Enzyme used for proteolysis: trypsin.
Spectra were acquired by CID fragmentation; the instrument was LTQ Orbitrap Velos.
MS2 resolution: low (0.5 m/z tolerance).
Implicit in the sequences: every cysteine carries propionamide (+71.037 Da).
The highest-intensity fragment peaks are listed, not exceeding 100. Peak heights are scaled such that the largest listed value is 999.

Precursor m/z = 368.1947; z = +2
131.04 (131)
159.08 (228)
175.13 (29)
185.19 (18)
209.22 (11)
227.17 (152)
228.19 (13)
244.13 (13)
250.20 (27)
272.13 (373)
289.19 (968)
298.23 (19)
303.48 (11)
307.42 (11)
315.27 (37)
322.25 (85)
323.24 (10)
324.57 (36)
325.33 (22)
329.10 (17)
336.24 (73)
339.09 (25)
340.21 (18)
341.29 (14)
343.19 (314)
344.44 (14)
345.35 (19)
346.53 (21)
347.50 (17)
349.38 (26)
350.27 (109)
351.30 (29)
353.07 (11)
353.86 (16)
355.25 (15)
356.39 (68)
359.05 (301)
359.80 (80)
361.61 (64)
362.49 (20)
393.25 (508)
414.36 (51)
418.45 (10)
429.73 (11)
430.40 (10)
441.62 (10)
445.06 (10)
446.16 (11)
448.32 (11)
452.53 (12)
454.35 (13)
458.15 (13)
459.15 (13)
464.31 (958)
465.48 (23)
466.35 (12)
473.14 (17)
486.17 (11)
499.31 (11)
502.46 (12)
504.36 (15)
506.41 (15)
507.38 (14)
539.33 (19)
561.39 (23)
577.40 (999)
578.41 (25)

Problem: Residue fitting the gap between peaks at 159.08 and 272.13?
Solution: Between the peaks lies a gap of 113.05, matching leucine or isoleucine (L/I), for which the residue mass is 113.08.

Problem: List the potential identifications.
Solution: SALAAM(+15.99)R
Estimated confidence: very high, 99%

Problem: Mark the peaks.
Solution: a2 at 131.04; b2 at 159.08; y1 at 175.13; b3 at 272.13; y5++ at 289.19; a4 at 315.27; y2 at 322.25; b4 at 343.19; parent-H2O++ at 359.05; y3 at 393.25; b5 at 414.36; y4 at 464.31; y4 M+1 at 465.48; b6 at 561.39; y5 at 577.40; y5 M+1 at 578.41